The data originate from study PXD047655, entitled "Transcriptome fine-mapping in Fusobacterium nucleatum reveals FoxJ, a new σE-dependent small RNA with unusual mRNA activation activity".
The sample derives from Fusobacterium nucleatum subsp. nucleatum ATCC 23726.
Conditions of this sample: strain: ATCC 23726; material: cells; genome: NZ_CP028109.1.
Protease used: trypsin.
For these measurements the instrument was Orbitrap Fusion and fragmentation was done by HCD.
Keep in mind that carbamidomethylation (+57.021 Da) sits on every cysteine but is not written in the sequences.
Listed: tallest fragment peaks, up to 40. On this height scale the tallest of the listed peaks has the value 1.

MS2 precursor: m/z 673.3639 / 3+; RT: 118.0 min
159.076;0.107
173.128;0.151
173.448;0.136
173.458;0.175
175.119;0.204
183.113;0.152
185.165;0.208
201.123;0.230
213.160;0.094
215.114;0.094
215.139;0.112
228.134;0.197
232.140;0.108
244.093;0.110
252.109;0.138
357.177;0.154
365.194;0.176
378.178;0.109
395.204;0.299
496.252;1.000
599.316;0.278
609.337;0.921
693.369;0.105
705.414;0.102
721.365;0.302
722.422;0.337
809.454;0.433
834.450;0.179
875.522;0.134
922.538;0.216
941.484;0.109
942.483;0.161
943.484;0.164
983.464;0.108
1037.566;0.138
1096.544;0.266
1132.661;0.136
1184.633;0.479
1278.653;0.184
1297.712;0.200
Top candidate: INEINHIFDLSLITYGR
Posterior probability: 99%
Calculated monoisotopic mass: 2017.0633 Da
Intensity explained: 79%
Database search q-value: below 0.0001
Species: Fusobacterium nucleatum
Neutral mass: 2017.070 Da
Assignments:
m/z 175.119: y1 +R
m/z 232.140: y2 +G
m/z 395.204: y3 +Y
m/z 496.252: y4 +T
m/z 609.337: y5 +I
m/z 722.422: y6 +L
m/z 809.454: y7 +S
m/z 922.538: y8 +L
m/z 1037.566: y9 +D
m/z 1184.633: y10 +F
m/z 1297.712: y11 +I
m/z 228.134: b2 +IN
m/z 357.177: b3 +E
m/z 721.365: b6 +INH
m/z 834.450: b7 +I
m/z 1096.544: b9 +FD
m/z 215.114: y2-17
m/z 378.178: y3-17
m/z 1278.653: b11-18
m/z 693.369: a6
m/z 173.128: int LS-28
m/z 183.113: int LS-18
m/z 201.123: int LS
m/z 215.139: int IT
m/z 244.093: int NE
m/z 252.109: int NH
m/z 365.194: int INH